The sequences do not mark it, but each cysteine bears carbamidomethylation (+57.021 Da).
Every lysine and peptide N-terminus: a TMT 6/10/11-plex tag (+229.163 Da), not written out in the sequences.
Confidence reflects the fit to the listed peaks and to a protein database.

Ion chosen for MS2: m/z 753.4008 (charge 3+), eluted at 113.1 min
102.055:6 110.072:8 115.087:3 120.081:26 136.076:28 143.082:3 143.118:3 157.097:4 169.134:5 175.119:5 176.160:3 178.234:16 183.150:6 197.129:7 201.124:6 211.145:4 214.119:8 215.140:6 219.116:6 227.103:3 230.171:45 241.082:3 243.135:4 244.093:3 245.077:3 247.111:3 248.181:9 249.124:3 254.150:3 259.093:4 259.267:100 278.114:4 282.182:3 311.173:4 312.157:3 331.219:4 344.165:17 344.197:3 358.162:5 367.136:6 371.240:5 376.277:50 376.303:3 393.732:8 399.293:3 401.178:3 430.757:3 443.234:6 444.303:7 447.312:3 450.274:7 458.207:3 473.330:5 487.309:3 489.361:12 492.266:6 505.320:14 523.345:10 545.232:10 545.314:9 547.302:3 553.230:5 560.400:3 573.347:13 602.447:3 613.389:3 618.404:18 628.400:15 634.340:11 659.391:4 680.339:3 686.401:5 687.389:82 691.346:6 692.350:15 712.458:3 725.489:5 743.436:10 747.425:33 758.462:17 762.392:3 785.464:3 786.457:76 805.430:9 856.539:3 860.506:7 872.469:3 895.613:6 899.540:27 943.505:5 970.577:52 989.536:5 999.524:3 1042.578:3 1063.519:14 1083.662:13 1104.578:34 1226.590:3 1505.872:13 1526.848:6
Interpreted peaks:
  376.277 y1+
  505.320 y2+
  618.404 y3+
  545.314 b3+
  692.350 b4+
  805.430 b5+
  1063.519 b7+
  1226.590 b8+
  487.309 y2-H2O+
  999.524 b7-CH4SO+
  102.055 E immonium
  136.076 Y immonium
  230.171 tag ion
Peptide call: SLDM[Oxidation]IEEYVDSILEK
Confidence: highly likely, 90%
PTMs: oxidation on M4
Elemental formula: C94[13C]8H166N18[15N]2O34S
Error: +0.0 ppm
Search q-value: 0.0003
Protein: Agmatinase (speB, P70999)
Protein positions: 87-101

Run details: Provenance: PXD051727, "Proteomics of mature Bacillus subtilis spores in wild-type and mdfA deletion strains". The sample analysed here came from Bacillus subtilis PY79. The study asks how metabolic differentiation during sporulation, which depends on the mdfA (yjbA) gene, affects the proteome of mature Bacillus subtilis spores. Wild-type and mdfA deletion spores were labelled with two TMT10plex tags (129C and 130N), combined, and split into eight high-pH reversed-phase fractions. The peptides come from proteins digested with trypsin. Note that the instrument was Orbitrap Fusion.